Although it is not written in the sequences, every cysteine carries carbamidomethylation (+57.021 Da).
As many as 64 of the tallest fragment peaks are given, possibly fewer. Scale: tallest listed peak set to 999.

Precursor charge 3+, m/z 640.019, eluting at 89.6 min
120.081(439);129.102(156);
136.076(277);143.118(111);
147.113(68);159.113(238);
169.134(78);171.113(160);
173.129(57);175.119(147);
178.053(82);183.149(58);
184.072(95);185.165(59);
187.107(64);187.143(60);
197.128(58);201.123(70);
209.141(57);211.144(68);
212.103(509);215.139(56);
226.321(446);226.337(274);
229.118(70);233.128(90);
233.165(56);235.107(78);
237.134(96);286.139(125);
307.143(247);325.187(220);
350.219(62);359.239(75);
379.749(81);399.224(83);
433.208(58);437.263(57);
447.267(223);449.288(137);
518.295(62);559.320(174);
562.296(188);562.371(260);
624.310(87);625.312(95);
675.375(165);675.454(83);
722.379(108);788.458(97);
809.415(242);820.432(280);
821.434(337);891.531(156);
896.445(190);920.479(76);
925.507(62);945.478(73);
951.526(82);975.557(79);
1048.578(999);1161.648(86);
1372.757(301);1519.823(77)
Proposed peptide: LGLDFPNLPYLIDGSRK
Est. probability: 99%
Modifications: none | Chemical formula: C89H140N22O25 | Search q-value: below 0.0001 | Observed mass: 1917.035 Da
What each peak is: 1048.578 = y9, 120.081 = F immonium, 1372.757 = y12, 136.076 = Y immonium, 809.415 = y14-NH3(2+), 447.267 = y4, 325.187 = PNL internal, 562.296 = y5, 675.375 = y6, 171.113 = b2, 129.102 = y1-H2O, 286.139 = GLD internal, 143.118 = a2, 788.458 = y7, 399.224 = b4, 951.526 = y8, 1519.823 = y13, 147.113 = y1, 433.208 = GLDF internal
Further peaks fit a co-eluting peptide: HVLVILTDMSSYAEALR, 3+, precursor 640.01. Ions: 175.119 = y1, 237.134 = b2, 350.219 = b3, 359.239 = y3, 449.288 = b4, 559.320 = y5, 562.371 = b5, 675.454 = b6, 722.379 = y6, 891.531 = b8, 896.445 = y8

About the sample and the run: Sample source (organism): Rattus norvegicus. Protease used: trypsin. Source instrument: Orbitrap Exploris 480.